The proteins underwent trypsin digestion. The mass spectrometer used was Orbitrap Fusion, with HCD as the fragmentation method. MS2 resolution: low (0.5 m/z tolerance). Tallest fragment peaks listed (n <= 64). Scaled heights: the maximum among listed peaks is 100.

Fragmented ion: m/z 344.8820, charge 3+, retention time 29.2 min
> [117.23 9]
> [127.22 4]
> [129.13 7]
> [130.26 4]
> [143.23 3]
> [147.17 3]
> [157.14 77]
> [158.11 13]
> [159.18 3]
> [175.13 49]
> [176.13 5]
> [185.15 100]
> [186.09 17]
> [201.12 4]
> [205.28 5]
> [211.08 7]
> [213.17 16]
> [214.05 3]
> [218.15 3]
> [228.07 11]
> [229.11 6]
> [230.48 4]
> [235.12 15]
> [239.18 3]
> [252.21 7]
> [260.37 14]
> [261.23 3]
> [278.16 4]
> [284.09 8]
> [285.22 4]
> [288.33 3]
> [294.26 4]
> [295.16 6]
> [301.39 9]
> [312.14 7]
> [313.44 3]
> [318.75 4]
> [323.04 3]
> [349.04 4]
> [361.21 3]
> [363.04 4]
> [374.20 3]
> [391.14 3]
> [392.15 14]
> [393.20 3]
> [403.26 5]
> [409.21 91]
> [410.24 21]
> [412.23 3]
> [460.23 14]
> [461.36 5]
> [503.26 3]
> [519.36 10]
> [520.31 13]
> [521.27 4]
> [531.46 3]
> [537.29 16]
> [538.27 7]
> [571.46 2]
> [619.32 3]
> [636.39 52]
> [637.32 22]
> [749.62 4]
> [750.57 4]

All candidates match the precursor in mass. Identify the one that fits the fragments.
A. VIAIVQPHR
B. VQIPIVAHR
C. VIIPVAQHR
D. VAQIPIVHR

Candidate A: VIAIVQPHR. Matched fragment ions of the b and y series: 10 for A, 4 for B, 3 for C and 3 for D.

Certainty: 0.99
Annotation: 157.14 y(1)-H2O; 175.13 y(1); 185.15 a(2); 213.17 b(2); 284.09 b(3); 295.16 y(2)-NH3; 312.14 y(2); 318.75 y(5)(2+); 361.21 b(7)(2+); 392.15 y(3)-NH3; 393.20 y(3)-NH3 13C; 409.21 y(3); 410.24 y(3) 13C; 537.29 y(4); 538.27 y(4) 13C; 636.39 y(5); 637.32 y(5) 13C